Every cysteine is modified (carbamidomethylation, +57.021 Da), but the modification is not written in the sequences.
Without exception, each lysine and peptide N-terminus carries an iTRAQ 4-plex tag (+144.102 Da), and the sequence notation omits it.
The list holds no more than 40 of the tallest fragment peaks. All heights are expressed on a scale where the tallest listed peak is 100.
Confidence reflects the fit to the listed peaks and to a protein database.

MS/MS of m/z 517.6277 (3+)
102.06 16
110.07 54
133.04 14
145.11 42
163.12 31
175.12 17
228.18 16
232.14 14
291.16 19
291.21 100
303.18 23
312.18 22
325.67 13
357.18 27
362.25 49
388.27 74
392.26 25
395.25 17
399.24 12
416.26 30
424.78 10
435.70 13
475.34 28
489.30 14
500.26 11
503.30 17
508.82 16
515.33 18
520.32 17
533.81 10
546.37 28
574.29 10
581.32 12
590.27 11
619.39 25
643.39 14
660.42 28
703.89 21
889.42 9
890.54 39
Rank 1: SAVGDEGLKDK (99%)
Mods: only the fixed ones
Formula: C58[13C]9H115N16[15N]3O22
Theoretical neutral mass: 1549.8677 Da
Neutral mass: 1549.861 Da
Residues whose order the peaks leave open: V3-D5, G7-D10
Assignments:
102.06 → E immonium
145.11 → tag ion
232.14 → b(1)
291.21 → y(1)
303.18 → b(2)
416.26 → y(5)-NH3²⁺
424.78 → y(5)²⁺
489.30 → y(6)²⁺
574.29 → b(5)

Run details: Sample from Mus musculus. The sample: material: sperm; itraq mix: Cmtm4 knockout and wild type. Cleavage enzyme: trypsin. Mass spectrometer: Q Exactive.